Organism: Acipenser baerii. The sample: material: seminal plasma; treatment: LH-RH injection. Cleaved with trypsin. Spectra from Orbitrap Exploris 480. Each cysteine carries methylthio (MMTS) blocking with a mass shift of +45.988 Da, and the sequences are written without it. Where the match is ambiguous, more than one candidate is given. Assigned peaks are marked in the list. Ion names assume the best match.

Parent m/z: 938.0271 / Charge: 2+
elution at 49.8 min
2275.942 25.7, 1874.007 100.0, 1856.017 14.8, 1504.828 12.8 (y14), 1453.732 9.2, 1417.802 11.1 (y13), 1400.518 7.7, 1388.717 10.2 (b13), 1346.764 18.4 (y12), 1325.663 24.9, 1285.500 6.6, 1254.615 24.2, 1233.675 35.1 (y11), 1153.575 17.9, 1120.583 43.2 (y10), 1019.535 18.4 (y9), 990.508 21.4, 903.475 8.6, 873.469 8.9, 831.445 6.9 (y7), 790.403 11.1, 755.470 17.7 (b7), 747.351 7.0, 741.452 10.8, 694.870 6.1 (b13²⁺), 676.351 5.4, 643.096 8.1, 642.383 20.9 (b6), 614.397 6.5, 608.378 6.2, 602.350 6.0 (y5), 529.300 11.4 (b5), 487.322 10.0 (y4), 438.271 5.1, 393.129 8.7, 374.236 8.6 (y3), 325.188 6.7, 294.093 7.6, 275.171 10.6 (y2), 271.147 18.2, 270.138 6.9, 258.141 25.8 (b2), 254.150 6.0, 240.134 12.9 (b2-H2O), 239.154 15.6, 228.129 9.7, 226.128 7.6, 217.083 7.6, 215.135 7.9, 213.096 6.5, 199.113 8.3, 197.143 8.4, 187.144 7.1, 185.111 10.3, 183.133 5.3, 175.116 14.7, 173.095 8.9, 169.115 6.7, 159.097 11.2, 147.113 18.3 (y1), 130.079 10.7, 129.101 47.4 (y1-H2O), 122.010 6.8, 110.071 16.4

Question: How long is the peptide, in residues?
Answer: It has 17 residues.

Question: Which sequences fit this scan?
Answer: KELSALLTSTTQDLVQK
Reliability: almost certain, 99%

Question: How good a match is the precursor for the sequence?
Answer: m/z calculated: 938.0253. Resulting error: +1.9 ppm.

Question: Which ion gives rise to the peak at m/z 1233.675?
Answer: The identity of the m/z 1233.675 peak is y11: the last 11 residues (LTSTTQDLVQK), charge 1+.

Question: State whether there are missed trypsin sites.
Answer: The peptide has 1, after K1.

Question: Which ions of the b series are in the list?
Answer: b2, b5, b6, b7 and b13.